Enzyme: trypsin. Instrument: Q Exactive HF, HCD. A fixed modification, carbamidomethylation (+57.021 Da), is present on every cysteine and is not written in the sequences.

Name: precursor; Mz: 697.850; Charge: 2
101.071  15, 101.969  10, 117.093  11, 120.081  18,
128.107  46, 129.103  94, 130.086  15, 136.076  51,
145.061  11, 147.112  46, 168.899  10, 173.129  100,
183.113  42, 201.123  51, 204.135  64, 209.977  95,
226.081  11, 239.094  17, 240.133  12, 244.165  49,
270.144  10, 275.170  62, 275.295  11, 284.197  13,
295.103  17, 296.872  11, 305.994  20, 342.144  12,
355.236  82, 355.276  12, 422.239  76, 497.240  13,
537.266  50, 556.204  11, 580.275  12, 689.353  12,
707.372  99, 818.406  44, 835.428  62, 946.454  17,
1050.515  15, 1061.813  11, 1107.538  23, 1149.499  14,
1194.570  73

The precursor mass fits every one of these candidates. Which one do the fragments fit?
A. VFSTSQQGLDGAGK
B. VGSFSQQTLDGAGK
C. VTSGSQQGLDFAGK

Result: C, VTSGSQQGLDFAGK.

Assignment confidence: 99%
Labelled peaks:
  101.071 immonium Q
  120.081 immonium F
  129.103 y1-H2O
  130.086 y1-NH3
  145.061 SG internal
  147.112 y1
  173.129 a2
  183.113 b2-H2O
  201.123 b2
  204.135 y2
  270.144 b3-H2O
  275.170 y3
  422.239 y4
  537.266 y5
  707.372 y7
  818.406 y8-NH3
  835.428 y8
  946.454 y9-NH3
  1050.515 y10
  1107.538 y11
  1194.570 y12